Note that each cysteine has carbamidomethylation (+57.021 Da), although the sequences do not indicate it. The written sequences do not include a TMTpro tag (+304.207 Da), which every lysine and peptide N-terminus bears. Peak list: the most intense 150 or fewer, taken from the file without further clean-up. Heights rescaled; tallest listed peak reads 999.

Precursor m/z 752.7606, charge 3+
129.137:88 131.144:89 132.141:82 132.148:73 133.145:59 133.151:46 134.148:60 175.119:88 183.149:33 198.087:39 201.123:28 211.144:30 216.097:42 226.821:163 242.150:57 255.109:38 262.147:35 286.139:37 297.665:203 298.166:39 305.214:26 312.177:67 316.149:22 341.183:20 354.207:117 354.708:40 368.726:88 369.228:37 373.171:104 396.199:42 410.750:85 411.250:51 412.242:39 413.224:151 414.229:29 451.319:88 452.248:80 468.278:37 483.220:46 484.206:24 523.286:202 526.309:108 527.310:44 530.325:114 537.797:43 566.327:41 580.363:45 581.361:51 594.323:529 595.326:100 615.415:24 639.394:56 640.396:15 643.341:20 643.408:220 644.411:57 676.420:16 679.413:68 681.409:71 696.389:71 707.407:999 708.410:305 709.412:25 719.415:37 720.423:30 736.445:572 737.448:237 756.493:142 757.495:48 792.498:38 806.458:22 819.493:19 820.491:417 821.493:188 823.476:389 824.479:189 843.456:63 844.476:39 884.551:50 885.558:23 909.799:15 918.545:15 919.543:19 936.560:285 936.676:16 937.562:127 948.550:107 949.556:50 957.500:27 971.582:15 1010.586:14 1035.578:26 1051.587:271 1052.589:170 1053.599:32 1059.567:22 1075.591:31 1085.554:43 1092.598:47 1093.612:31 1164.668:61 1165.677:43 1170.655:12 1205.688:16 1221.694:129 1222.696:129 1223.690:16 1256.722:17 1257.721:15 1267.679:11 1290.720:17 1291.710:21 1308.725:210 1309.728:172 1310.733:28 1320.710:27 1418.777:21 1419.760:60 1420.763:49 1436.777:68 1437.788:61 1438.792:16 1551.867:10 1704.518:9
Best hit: M[Oxidation]AALIQSGLDLSPIITHR
Probability correct: 0.99
Not ruled out: none
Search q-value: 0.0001
Precursor neutral mass: 2255.260 Da
Peak labels: 129.14 = tag reporter, 131.14 = tag reporter, 132.14 = tag reporter, 132.15 = tag reporter, 133.15 = tag reporter, 133.15 = tag reporter, 134.15 = tag reporter, 175.12 = y1, 183.15 = PI-CO internal, 198.09 = QS-H2O internal, 201.12 = LS internal, 211.14 = PI internal, 216.10 = QS internal, 242.15 = IQ internal, 286.14 = GLD internal, 305.21 = tag ion, 312.18 = y2, 316.15 = DLS internal, 368.73 = y6 2+, 369.23 = y6 2+ M+1, 373.17 = SGLD internal, 396.20 = y3-NH3, 412.24 = y7 2+, 413.22 = y3, 414.23 = y3 M+1, 452.25 = b1, 523.29 = b2, 526.31 = y4, 527.31 = y4 M+1, 530.33 = b3-CH4SO, 566.33 = a3, 594.32 = b3, 595.33 = b3 M+1, 639.39 = y5, 640.40 = y5 M+1, 643.41 = b4-CH4SO, 644.41 = b4-CH4SO M+1, 679.41 = a4, 707.41 = b4, 708.41 = b4 M+1, 709.41 = b4 M+2, 719.42 = y6-NH3, 720.42 = y6-NH3 M+1, 736.45 = y6, 737.45 = y6 M+1, 756.49 = b5-CH4SO, 757.50 = b5-CH4SO M+1, 792.50 = a5, 820.49 = b5, 821.49 = b5 M+1, 823.48 = y7, 824.48 = y7 M+1, 884.55 = b6-CH4SO, 885.56 = b6-CH4SO M+1, 918.55 = y8-H2O, 936.56 = y8, 937.56 = y8 M+1, 948.55 = b6, 949.56 = b6 M+1, 971.58 = b7-CH4SO, 1035.58 = b7, 1051.59 = y9, 1052.59 = y9 M+1, 1053.60 = y9 M+2, 1092.60 = b8, 1164.67 = y10, 1165.68 = y10 M+1, 1205.69 = b9, 1221.69 = y11, 1222.70 = y11 M+1, 1223.69 = y11 M+2, 1256.72 = b10-CH4SO, 1257.72 = b10-CH4SO M+1, 1290.72 = y12-H2O, 1308.73 = y12, 1309.73 = y12 M+1, 1310.73 = y12 M+2, 1320.71 = b10, 1418.78 = y13-H2O, 1419.76 = y13-NH3, 1420.76 = y13-NH3 M+1, 1436.78 = y13, 1437.79 = y13 M+1, 1438.79 = y13 M+2

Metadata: Protease for the digest: trypsin. Data were collected on Orbitrap Fusion Lumos.